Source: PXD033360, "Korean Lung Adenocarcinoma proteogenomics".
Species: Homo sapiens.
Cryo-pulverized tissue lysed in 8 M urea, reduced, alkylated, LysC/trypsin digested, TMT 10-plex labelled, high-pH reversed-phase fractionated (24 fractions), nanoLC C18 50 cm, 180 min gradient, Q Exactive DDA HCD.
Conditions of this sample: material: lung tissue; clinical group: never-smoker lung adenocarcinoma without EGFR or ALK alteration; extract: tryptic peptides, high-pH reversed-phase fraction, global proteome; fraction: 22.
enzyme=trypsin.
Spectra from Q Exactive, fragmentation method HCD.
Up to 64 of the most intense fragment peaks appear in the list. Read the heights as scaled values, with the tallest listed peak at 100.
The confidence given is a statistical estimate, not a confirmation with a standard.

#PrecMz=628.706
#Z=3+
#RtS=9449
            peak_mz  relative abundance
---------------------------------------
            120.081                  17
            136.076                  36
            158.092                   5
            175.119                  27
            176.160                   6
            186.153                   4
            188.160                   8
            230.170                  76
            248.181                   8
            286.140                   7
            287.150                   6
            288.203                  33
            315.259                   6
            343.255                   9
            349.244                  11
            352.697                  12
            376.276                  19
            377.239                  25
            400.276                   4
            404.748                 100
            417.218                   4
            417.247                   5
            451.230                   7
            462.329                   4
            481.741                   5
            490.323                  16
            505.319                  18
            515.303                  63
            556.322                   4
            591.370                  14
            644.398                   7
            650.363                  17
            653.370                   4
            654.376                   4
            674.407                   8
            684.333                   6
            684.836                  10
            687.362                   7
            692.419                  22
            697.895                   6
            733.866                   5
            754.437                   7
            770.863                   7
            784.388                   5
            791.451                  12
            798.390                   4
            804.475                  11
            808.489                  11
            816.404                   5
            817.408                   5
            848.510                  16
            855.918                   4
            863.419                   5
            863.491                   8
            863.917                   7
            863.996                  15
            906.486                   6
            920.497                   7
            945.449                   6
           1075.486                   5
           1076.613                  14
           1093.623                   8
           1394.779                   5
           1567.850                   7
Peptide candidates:
- [TMT6plex]-FITTVGIDFREK[TMT6plex] (confidence 99%)
Formula: C82[13C]8H144N18[15N]2O23 | Explained intensity: 50% | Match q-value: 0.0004 | Residues the ladder does not order: I7-D8, F9-R10
Assignments: [(376.276, "y1"), (505.319, "y2"), (808.489, "y4"), (404.748, "y4^2"), (1093.623, "y7"), (1394.779, "y10"), (697.895, "y10^2"), (754.437, "y11^2"), (377.239, "b1"), (490.323, "b2"), (591.370, "b3"), (692.419, "b4"), (848.510, "b6"), (1076.613, "b8"), (644.398, "y3-17"), (906.486, "y5-17"), (674.407, "b4-18"), (349.244, "a1"), (462.329, "a2"), (286.140, "int(GID)"), (120.081, "imm F"), (230.170, "tag ion")]